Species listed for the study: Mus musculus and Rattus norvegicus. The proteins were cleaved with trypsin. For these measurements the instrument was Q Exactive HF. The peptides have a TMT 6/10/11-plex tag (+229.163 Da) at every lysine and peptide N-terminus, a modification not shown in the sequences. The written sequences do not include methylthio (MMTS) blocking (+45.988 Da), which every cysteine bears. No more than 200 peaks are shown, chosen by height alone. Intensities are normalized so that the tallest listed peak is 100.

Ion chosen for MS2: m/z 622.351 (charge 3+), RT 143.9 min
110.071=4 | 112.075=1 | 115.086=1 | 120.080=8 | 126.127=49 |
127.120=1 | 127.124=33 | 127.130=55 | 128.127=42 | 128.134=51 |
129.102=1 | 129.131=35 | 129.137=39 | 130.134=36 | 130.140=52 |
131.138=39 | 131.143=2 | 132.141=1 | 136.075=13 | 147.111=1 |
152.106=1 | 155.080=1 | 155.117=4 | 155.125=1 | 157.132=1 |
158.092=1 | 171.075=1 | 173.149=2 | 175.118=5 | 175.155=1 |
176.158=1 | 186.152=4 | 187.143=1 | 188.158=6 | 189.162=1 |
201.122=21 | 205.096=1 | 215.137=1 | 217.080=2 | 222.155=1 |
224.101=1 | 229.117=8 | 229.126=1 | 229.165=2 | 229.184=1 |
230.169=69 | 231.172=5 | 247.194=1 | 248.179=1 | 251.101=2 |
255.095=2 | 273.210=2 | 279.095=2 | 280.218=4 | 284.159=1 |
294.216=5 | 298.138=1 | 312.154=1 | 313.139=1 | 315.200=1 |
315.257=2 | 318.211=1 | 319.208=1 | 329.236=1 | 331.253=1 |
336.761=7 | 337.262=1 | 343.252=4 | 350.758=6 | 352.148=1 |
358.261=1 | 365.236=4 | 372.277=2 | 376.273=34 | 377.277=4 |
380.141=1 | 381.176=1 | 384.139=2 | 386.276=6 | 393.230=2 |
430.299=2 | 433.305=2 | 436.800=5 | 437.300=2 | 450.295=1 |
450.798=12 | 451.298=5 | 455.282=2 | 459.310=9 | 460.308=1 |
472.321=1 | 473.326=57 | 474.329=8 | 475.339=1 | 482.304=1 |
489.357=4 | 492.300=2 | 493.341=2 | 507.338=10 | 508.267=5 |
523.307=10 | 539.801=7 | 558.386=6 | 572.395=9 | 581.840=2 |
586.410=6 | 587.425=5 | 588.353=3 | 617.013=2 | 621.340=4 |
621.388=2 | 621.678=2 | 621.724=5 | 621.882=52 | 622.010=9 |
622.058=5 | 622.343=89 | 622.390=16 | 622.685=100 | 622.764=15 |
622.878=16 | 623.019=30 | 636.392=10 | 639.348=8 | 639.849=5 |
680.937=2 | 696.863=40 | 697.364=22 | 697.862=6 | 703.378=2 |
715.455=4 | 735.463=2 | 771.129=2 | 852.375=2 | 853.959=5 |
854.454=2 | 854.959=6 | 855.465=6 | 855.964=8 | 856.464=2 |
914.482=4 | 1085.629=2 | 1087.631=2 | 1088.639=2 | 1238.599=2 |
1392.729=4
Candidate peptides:
* KIAELCDDPK (confidence 0.99)
Modified residues: only the fixed ones | Theoretical neutral mass: 1864.0407 Da | Matched intensity: 54% | Residues whose order the peaks leave open: none
Peak assignments:
* 126.127 = tag reporter
* 127.120 = tag reporter
* 127.124 = tag reporter
* 127.130 = tag reporter
* 128.127 = tag reporter
* 128.134 = tag reporter
* 129.131 = tag reporter
* 129.137 = tag reporter
* 130.134 = tag reporter
* 130.140 = tag reporter
* 131.138 = tag reporter
* 131.143 = tag reporter
* 132.141 = tag reporter+i
* 230.169 = whole tag
* 231.172 = whole tag+i
* 294.216 = b(1)²⁺
* 350.758 = b(2)²⁺
* 358.261 = y(1)-H2O
* 376.273 = y(1)
* 377.277 = y(1)+i
* 386.276 = b(3)²⁺
* 450.798 = b(4)²⁺
* 451.298 = b(4)²⁺+i
* 473.326 = y(2)
* 474.329 = y(2)+i
* 507.338 = b(5)²⁺
* 581.840 = b(6)²⁺
* 587.425 = b(1)
* 588.353 = y(3)
* 639.348 = b(7)²⁺
* 639.849 = b(7)²⁺+i
* 696.863 = b(8)²⁺
* 697.364 = b(8)²⁺+i
* 697.862 = b(8)²⁺+2i
* 703.378 = y(4)
* 852.375 = y(5)
* 1392.729 = b(8)